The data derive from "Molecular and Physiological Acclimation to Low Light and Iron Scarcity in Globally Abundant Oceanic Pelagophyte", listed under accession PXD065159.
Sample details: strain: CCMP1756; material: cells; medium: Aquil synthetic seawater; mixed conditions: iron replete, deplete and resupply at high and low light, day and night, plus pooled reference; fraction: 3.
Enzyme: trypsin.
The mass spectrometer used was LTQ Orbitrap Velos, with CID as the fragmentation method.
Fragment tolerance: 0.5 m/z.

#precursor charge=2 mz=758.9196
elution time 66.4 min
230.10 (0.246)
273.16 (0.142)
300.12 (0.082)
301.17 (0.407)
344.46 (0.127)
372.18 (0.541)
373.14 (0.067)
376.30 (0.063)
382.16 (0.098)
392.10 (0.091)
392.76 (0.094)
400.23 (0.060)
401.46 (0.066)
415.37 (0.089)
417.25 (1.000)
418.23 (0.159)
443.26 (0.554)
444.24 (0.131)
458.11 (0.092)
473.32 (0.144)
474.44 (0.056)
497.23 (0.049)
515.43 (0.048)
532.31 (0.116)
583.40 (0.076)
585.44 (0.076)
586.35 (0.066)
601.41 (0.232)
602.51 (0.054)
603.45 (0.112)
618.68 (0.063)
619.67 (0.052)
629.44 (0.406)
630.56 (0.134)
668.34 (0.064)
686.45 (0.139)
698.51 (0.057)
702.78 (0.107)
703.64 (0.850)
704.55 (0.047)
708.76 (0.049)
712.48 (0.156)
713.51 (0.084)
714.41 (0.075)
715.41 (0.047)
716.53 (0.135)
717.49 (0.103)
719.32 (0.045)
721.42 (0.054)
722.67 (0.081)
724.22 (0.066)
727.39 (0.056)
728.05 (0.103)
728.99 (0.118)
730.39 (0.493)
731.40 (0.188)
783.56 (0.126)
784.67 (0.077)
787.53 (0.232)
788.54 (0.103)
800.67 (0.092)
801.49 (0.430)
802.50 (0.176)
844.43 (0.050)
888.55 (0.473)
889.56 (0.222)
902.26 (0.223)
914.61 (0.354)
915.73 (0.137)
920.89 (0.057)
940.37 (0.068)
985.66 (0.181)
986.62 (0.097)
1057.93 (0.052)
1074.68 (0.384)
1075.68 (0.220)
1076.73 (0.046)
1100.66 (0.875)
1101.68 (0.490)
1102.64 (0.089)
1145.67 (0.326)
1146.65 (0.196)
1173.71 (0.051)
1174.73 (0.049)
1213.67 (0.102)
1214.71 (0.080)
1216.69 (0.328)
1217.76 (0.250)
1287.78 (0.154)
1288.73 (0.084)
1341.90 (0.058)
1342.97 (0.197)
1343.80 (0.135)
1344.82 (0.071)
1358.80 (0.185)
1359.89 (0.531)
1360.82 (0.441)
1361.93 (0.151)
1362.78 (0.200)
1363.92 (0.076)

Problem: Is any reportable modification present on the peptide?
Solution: Yes. To report: a TMT 6/10/11-plex tag on the N-terminus.

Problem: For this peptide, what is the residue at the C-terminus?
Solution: Arginine [R].

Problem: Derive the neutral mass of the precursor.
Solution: First m/z − 1.00728, then × 2: 1515.825 Da.

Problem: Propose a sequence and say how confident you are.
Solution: [+229.1629]-AAAWTALADLER [99%]

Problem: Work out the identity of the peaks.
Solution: 301.17 b1; 372.18 b2; 373.14 b2 isotope; 400.23 y3-NH3; 415.37 a3; 417.25 y3; 418.23 y3 isotope; 443.26 b3; 444.24 b3 isotope; 532.31 y4; 585.44 y5-H2O; 601.41 a4; 603.45 y5; 629.44 b4; 630.56 b4 isotope; 698.51 y6-H2O; 712.48 b5-H2O; 713.51 b5-H2O isotope; 716.53 y6; 730.39 b5; 731.40 b5 isotope; 783.56 b6-H2O; 784.67 b6-H2O isotope; 787.53 y7; 788.54 y7 isotope; 801.49 b6; 802.50 b6 isotope; 888.55 y8; 889.56 y8 isotope; 914.61 b7; 915.73 b7 isotope; 985.66 b8; 986.62 b8 isotope; 1074.68 y9; 1075.68 y9 isotope; 1100.66 b9; 1101.68 b9 isotope; 1145.67 y10; 1146.65 y10 isotope; 1213.67 b10; 1214.71 b10 isotope; 1216.69 y11; 1217.76 y11 isotope

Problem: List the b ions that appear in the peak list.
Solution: b1, b2, b3, b4, b5, b6, b7, b8, b9 and b10.